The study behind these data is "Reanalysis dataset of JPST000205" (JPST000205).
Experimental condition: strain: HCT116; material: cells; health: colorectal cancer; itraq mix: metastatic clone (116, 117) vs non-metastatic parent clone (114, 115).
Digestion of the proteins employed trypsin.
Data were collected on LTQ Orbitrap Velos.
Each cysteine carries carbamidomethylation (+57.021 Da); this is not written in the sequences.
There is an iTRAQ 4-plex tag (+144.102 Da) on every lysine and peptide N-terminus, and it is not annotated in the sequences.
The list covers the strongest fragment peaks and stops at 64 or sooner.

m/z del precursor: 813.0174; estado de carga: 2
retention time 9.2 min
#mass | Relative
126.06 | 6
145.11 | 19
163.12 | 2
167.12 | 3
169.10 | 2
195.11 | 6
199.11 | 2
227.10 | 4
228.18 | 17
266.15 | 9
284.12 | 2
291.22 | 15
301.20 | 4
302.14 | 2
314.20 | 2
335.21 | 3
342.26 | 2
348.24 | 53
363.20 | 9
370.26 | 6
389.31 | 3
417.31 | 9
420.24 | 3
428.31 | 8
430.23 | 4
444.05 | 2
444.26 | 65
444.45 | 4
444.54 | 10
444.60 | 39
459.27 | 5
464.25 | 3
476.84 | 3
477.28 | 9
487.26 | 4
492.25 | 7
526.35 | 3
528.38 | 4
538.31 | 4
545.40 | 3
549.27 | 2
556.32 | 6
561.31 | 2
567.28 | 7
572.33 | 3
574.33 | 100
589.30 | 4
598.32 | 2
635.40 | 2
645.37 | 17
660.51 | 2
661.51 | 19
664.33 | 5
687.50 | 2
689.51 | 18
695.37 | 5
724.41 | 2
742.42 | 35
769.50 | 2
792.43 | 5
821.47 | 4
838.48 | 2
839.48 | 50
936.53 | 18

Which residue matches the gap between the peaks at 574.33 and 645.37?
That is a gap of 71.04, so it matches alanine (A) (residue mass 71.04).

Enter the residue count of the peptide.
10 amino acid residues.

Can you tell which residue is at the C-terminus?
Lysine (K)

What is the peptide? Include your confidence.
KKPPPAPEGK (firm)

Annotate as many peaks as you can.
574.33 = y4, 348.24 = y2, 839.48 = y7, 742.42 = y6, 661.51 = a2, 145.11 = cleaved tag, 689.51 = b2, 936.53 = y8, 645.37 = y5, 291.22 = y1, 363.20 = y6-NH3++, 477.28 = y3, 417.31 = b1, 266.15 = internal PPA, 492.25 = internal PPAPE, 195.11 = internal PP, 556.32 = y4-H2O, 370.26 = internal KP, 459.27 = y3-H2O, 589.30 = internal PPPAPE, 821.47 = y7-H2O, 227.10 = internal PE, 167.12 = internal PP-CO, 420.24 = y7++, 389.31 = a1, 526.35 = b6++, 169.10 = internal PA, 284.12 = internal PEG, 549.27 = internal PPAPEG, 724.41 = y6-H2O, 199.11 = internal PE-CO, 342.26 = internal KP-CO